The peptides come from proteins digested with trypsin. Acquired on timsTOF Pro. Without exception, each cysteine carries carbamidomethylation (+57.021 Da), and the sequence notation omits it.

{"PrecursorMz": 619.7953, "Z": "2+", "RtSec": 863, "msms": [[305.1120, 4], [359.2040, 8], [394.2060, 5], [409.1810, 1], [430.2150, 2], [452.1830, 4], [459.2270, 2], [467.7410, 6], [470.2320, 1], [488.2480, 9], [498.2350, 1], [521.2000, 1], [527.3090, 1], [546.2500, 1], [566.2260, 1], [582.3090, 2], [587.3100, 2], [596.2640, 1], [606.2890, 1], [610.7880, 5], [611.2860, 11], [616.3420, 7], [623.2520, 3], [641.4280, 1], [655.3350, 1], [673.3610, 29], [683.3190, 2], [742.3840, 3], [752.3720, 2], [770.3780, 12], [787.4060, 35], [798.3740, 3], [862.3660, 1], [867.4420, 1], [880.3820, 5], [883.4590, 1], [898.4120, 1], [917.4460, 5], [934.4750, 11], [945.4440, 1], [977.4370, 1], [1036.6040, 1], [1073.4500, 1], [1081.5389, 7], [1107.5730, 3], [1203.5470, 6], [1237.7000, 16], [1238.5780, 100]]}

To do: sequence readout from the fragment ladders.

Neutral precursor mass: 1237.576 Da, from m/z 619.7953 at charge 2+.

y ladder (C-terminus first), start = water + proton (19.018):
y 359.2040: +340.1862 = unidentified residues
y 488.2480: +129.0440 = E
y 616.3420: +128.0940 = K
y 673.3610: +57.0190 = G
y 787.4060: +114.0450 = N
y 934.4750: +147.0690 = F
y 1081.5389: +147.0639 = F
Delta mass, final y ion to intact peptide (MH+): 157.04 = E with the terminal +27.99

b series, N-terminal residue first, counted from a proton (1.007):
b 305.1120: +304.1047 = unidentified residues
b 452.1830: +147.0710 = F
b 566.2260: +114.0430 = N
b 623.2520: +57.0260 = G
b 880.3820: +257.1300 = a gap consistent with A + W, or E + K, or R + T
b 977.4370: +97.0550 = P
What remains between the final b ion and the whole peptide (MH+, less water)? 243.14 = a gap consistent with D + K, or R + S

That gives [+27.9949]-EFFNGKEP[243.14]; these steps do not settle the rest.

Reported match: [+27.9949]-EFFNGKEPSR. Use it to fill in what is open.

243.14 Da is SR, whose residues add up to 243.133.
Its calculated mass is 1237.573 Da, and the precursor gives 1237.576.

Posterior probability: 85%
Annotation: 1238.58 precursor; 787.41 y7; 673.36 y6; 770.38 y7-17; 934.48 y8; 611.29 precursor-17^2; 488.25 y4; 359.20 y3; 616.34 y5; 1081.54 y9; 467.74 y8^2; 917.45 y8-17; 610.79 precursor-18^2; 394.21 y7^2; 880.38 b7; 452.18 b3; 305.11 b2; 623.25 b5; 459.23 y8-17^2; 977.44 b8; 470.23 y4-18; 862.37 b7-18; 566.23 b4